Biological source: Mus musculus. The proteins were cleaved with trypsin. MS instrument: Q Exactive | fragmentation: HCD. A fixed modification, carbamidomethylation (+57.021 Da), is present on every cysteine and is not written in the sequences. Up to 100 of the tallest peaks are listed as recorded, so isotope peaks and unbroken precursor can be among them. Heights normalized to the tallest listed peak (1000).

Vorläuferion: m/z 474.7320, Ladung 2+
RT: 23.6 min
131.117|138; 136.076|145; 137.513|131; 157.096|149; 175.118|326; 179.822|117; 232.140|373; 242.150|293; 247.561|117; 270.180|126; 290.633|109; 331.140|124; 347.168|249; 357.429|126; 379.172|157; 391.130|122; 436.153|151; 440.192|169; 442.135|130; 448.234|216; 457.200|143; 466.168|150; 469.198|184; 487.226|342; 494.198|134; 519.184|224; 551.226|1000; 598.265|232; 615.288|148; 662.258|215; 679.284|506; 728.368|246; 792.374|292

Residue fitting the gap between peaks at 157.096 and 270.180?
The match is leucine or isoleucine (L/I): gap 113.084, residue mass 113.084.

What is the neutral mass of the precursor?
Applying (m/z − 1.00728) × 2 yields 947.449 Da.

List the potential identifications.
1) GVLQGM[+15.9949]N[+0.9840]GR - 99%

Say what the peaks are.
157.10 (b2) | 175.12 (y1) | 232.14 (y2) | 242.15 (internal-LQ) | 270.18 (b3) | 347.17 (y3) | 487.23 (y5-CH4SO) | 494.20 (y4) | 551.23 (y5) | 615.29 (y6-CH4SO) | 662.26 (y6-NH3) | 679.28 (y6) | 728.37 (y7-CH4SO) | 792.37 (y7)